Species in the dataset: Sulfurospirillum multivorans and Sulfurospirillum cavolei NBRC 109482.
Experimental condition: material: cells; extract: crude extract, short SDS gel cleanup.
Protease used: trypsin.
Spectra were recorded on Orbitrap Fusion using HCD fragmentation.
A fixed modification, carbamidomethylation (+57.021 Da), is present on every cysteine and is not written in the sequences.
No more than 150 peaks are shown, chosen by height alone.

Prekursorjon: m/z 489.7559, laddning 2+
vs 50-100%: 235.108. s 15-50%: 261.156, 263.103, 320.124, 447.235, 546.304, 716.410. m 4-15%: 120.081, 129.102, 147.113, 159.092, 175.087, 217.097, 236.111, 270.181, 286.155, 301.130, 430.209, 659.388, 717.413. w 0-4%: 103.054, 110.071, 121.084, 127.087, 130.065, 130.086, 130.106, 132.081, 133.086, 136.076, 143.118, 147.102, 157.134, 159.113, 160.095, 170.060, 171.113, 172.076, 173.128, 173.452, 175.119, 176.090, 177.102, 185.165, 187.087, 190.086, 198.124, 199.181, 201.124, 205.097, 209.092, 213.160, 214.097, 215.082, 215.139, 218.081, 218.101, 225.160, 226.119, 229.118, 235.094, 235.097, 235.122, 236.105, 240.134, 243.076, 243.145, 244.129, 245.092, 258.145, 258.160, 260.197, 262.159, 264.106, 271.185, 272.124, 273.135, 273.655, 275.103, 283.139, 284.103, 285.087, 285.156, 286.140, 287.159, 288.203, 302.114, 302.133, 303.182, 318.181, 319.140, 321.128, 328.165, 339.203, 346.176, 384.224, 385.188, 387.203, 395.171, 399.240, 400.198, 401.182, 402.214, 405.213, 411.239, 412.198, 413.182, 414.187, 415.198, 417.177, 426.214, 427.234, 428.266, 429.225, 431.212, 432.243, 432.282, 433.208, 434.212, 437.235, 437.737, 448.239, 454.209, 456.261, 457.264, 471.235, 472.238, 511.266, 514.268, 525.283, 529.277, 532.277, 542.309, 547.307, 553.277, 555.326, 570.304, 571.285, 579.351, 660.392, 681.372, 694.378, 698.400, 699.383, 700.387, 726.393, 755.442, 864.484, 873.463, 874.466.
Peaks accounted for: 147.11 y1, 261.16 y2, 447.24 y3, 546.30 y4, 273.66 y4^2+, 659.39 y5, 716.41 y6, 432.24 y7^2+, 263.10 b2, 320.12 b3, 433.21 b4, 532.28 b5, 129.10 y1-H2O, 130.09 y1-NH3, 243.15 y2-H2O, 244.13 y2-NH3, 429.23 y3-H2O, 430.21 y3-NH3, 529.28 y4-NH3, 699.38 y6-NH3, 245.09 b2-H2O, 302.11 b3-H2O, 415.20 b4-H2O, 514.27 b5-H2O, 235.11 a2, 405.21 a4, 143.12 GL-CO internal, 171.11 GL internal, 177.10 FG-CO internal, 185.17 LV-CO internal, 205.10 FG internal, 213.16 LV internal, 258.16 VW-CO internal, 270.18 GLV internal, 273.14 WN-CO internal, 286.16 VW internal, 301.13 WN internal, 318.18 FGL internal, 399.24 LVW internal, 400.20 VWN internal, 456.26 GLVW internal, 120.08 immonium F, 159.09 immonium W, 121.08 immonium F isotope, 130.11 y1-H2O isotope, 160.10 immonium W isotope, 236.11 a2 isotope, 262.16 y2 isotope, 264.11 b2 isotope, 271.19 GLV internal isotope, 287.16 VW internal isotope, 302.13 WN internal isotope, 321.13 b3 isotope, 431.21 y3-NH3 isotope, 434.21 b4 isotope, 448.24 y3 isotope, 457.26 GLVW internal isotope, 547.31 y4 isotope, 660.39 y5 isotope, 700.39 y6-NH3 isotope, 717.41 y6 isotope
Peptide matches:
  DFGLVWNK 99%
Formula: C47H67N11O12
Error: +0.2 ppm
Intensity explained: 82%
Cleavages seen: 7 of 7
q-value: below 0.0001
Species: Sulfurospirillum multivorans